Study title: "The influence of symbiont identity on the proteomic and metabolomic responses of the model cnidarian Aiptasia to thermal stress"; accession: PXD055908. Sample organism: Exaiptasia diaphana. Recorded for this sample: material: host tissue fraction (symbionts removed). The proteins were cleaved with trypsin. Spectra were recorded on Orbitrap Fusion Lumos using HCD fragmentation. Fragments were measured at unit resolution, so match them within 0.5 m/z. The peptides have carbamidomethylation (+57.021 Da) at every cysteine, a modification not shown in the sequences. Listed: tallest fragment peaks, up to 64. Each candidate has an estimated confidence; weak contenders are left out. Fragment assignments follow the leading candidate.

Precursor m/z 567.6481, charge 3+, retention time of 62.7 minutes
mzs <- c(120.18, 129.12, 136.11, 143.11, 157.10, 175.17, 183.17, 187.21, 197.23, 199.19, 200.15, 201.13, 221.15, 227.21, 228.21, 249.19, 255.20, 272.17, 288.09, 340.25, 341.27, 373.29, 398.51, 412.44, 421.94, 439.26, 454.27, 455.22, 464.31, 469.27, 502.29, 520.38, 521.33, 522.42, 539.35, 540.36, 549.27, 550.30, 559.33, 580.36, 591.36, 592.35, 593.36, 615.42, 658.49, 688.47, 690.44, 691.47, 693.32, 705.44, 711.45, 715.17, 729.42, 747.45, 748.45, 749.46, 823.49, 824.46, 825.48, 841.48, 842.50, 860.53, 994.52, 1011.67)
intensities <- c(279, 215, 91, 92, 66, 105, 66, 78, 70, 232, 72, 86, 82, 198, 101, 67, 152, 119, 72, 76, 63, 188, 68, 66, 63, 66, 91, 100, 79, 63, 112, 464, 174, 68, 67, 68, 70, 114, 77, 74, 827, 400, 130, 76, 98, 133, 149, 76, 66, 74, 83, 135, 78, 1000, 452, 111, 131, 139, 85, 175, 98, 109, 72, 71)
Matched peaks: {"175.17": "y1+ +R", "272.17": "y2+ +P", "373.29": "y3+ +T", "187.21": "y3++", "520.38": "y4+ +F", "591.36": "y5+ +A", "690.44": "y6+ +V", "747.45": "y7+ +G", "860.53": "y8+ +L", "227.21": "b2+ +LL", "340.25": "b3+ +L", "454.27": "b4+ +N", "841.48": "b8+", "1011.67": "b10+ +LG", "157.10": "y1-H2O+", "255.20": "y2-NH3+", "502.29": "y4-H2O+", "615.42": "y12-H2O++", "823.49": "b8-H2O+", "824.46": "b8-NH3+", "412.44": "b8-H2O++", "994.52": "b10-NH3+", "199.19": "a2+", "120.18": "immonium F", "521.33": "y4+ isotope", "592.35": "y5+ isotope", "691.47": "y6+ isotope", "748.45": "y7+ isotope", "825.48": "b8-NH3+ isotope", "842.50": "b8+ isotope"}
Ranked matches:
* LLLNGDNTLGVAFTPR	secure
Monoisotopic mass: 1699.9257 Da | Explained intensity: 68% | Cleavages seen: 11 of 15 | Taxon: Exaiptasia diaphana | Measured neutral mass: 1699.922 Da